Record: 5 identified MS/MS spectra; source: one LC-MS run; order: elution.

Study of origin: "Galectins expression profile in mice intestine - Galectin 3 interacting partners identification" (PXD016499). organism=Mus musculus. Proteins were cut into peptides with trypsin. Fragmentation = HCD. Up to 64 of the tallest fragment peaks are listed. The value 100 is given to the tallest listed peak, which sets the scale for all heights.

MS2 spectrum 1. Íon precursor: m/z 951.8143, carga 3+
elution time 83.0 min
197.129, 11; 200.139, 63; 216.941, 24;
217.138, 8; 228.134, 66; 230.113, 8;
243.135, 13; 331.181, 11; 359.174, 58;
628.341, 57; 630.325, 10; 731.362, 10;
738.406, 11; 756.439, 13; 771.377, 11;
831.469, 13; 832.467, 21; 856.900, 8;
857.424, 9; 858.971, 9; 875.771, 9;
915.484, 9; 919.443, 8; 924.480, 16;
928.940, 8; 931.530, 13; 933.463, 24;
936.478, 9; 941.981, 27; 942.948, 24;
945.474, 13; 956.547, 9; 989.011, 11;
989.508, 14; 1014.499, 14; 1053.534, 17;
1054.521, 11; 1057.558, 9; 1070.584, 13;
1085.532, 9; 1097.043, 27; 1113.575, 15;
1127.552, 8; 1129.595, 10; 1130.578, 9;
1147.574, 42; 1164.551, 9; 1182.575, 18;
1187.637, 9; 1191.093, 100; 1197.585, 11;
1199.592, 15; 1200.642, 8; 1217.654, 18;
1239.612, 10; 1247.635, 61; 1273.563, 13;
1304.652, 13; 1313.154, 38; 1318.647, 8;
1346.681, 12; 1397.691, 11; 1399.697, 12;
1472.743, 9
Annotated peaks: y6 at 628.341; y7 +K at 756.439; y9 +SI at 956.547; y10 +N at 1070.584; y11 +F at 1217.654; y12 +E at 1346.681; y15++ +IEK at 858.971; y16++ +M at 924.480; y17++ +E at 989.011; y18++ +E at 1053.534; y19++ +S at 1097.043; y20++ +T at 1147.574; y21++ +S at 1191.093; y22++ +L at 1247.635; y23++ +M at 1313.154; y23+++ at 875.771; b2 +NL at 228.134; b3 +M at 359.174; y11-NH3 at 1200.642; y16-H2O++ at 915.484; y21-NH3++ at 1182.575; y23-NH3++ at 1304.652; a2 at 200.139; a3 at 331.181; precursor-H2O+++ at 945.474; internal IE at 243.135; y17++ isotope at 989.508
Putative IDs:
1. NLMLSTSEEMIEKEFNSIKPGAVER with an M+1 precursor [high, 99%]
Mods: none
Calculated monoisotopic mass: 2851.4096 Da
Order not shown by the fragments: N1-L2, I11-K13, S17-I18, P20-R25

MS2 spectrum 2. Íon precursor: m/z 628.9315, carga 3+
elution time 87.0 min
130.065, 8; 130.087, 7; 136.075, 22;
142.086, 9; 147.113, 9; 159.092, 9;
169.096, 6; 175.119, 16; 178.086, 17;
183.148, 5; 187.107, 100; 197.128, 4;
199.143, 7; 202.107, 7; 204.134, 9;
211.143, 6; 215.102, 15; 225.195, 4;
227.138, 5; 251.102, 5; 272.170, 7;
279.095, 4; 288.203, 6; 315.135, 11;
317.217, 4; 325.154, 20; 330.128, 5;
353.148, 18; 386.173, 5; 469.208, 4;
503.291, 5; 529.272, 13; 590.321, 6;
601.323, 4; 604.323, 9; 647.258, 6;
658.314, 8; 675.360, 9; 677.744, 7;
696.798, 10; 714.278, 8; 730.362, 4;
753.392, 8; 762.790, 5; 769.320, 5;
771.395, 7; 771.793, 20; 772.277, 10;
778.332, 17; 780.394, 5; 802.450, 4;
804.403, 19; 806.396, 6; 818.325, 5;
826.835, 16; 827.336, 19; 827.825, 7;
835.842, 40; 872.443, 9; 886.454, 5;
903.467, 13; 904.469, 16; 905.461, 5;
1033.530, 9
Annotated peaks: y1 +K at 147.113; y2 +G at 204.134; y3 +L at 317.217; y4 +W at 503.291; y6 +NY at 780.394; y10++ at 647.258; y11++ +V at 696.798; y12++ +Y at 778.332; y13++ +D at 835.842; b2 +DV at 215.102; b3 +D at 330.128; y1-NH3 at 130.087; y12-H2O++ at 769.320; y13-H2O++ at 826.835; y13-NH3++ at 827.336; a2 at 187.107; internal DY-CO at 251.102; internal DY at 279.095; imm(Y) at 136.075; imm(W) at 159.092
Putative IDs:
1. DVDYVC(cam)ISDNYWLGK, carrying a calcium ion in place of two protons (+37.947 Da) at an undetermined site [fairly high, 90%]

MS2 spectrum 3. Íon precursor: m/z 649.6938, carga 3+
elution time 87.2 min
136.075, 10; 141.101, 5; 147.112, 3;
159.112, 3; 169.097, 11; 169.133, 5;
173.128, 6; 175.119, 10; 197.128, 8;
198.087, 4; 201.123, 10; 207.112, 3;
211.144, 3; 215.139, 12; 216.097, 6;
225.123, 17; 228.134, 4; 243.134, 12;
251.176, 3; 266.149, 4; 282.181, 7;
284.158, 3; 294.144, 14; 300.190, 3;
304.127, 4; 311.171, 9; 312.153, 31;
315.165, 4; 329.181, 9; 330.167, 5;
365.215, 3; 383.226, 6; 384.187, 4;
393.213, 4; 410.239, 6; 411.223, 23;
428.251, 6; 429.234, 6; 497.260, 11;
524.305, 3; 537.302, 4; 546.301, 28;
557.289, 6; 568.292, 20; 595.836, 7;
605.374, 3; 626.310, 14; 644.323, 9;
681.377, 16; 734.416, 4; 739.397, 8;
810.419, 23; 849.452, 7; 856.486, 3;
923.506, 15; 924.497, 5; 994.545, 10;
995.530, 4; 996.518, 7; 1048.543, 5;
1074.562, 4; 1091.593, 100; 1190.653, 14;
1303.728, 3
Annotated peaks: y1 +R at 175.119; y4 +NAH at 497.260; y5 +A at 568.292; y6 +I at 681.377; y7 +E at 810.419; y8 +L at 923.506; y9 +A at 994.545; y10 +P at 1091.593; y10++ at 546.301; y11 +V at 1190.653; y11++ at 595.836; y12 +I at 1303.728; b2 +(ac)-IS at 243.134; b3 +S at 330.167; b4 +V at 429.234; b5 +Q at 557.289; b6 +S at 644.323; b8 +IV at 856.486; y10-NH3 at 1074.562; y10-H2O++ at 537.302; b2-H2O at 225.123; b3-H2O at 312.153; b4-H2O at 411.223; b6-H2O at 626.310; b7-H2O at 739.397; a2 at 215.139; internal PA-CO at 141.101; internal PA at 169.097; internal VP-CO at 169.133; internal SI-CO at 173.128; internal VP at 197.128; internal QS-H2O at 198.087; internal SI at 201.123; internal QS at 216.097; internal VQ at 228.134; internal PAL at 282.181; internal SIV at 300.190; internal QSI-H2O at 311.171; internal SVQ at 315.165; internal QSI at 329.181; internal VQSI at 428.251; internal PALEI at 524.305
Putative IDs:
1. (ac)-ISSVQSIVPALEIANAHR [fairly high, 90%]
Mods: acetylation on the N-terminus
Calculated monoisotopic mass: 1946.0585 Da
Order not shown by the fragments: I1-S2, N15-H17

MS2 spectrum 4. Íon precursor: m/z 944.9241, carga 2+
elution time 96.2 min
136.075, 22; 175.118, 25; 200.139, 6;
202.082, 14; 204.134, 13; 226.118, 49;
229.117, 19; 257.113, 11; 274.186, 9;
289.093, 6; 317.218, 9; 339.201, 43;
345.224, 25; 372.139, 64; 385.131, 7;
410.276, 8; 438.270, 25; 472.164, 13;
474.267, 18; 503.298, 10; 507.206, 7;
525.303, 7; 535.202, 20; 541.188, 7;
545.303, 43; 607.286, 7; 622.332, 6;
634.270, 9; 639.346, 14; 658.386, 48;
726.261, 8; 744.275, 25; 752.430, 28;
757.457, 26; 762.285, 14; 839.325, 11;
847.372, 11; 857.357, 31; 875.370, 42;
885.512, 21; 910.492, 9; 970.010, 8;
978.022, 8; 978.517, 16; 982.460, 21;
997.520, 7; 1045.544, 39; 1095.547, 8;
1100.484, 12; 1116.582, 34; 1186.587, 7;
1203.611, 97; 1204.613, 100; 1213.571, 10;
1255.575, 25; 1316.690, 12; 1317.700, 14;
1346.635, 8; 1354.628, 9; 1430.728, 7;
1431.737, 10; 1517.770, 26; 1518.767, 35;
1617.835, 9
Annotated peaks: y2 +GK at 204.134; y3 +L at 317.218; y4 +W at 503.298; y8 at 982.460; y9 +I at 1095.547; y10 +C(cam) at 1255.575; b2 +(ac)-DV at 257.113; b3 +D at 372.139; b4 +Y at 535.202; b5 +V at 634.270; a2 at 229.117; a4 at 507.206; imm(Y) at 136.075
Putative IDs:
1. (ac)-DVDYVC(cam)ISDNYWLGK [fairly high, 85%]
Mods: acetylation on the N-terminus and carbamidomethylation on C6
Calculated monoisotopic mass: 1887.8349 Da
Order not shown by the fragments: D1-V2, S8-Y11, G14-K15

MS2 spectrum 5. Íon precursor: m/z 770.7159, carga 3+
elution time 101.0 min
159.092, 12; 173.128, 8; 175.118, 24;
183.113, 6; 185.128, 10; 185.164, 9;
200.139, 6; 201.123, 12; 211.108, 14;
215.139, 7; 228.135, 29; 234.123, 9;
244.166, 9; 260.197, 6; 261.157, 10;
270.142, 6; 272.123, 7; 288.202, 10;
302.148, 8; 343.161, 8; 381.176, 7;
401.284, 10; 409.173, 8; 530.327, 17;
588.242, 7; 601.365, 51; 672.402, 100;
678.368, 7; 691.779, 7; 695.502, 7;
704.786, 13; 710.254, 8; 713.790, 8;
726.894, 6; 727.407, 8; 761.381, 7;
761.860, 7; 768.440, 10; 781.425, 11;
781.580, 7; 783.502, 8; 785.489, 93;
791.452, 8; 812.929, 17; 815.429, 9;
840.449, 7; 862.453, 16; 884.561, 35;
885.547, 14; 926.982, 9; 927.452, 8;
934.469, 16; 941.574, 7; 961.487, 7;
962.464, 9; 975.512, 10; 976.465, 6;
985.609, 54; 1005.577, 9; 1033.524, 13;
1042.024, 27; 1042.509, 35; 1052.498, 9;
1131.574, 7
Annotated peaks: y1 +R at 175.118; y2 +L at 288.202; y3 +L at 401.284; y4 +E at 530.327; y5 +A at 601.365; y6 +A at 672.402; y7 +L at 785.489; y8 +V at 884.561; y9 +T at 985.609; y16++ at 812.929; y17++ +V at 862.453; y18++ +E at 926.982; y20++ +DD at 1042.024; b2 +VQ at 228.135; b3 +D at 343.161; b2-NH3 at 211.108; a2 at 200.139; internal VT-CO at 173.128; internal VT-H2O at 183.113; internal LA at 185.128; internal VT at 201.123; internal AAE at 272.123
Putative IDs:
1. VQDDEVGDGTTSVTVLAAELLR + a sodium ion in place of a proton (+21.982 Da) (site open) [fairly high, 90%]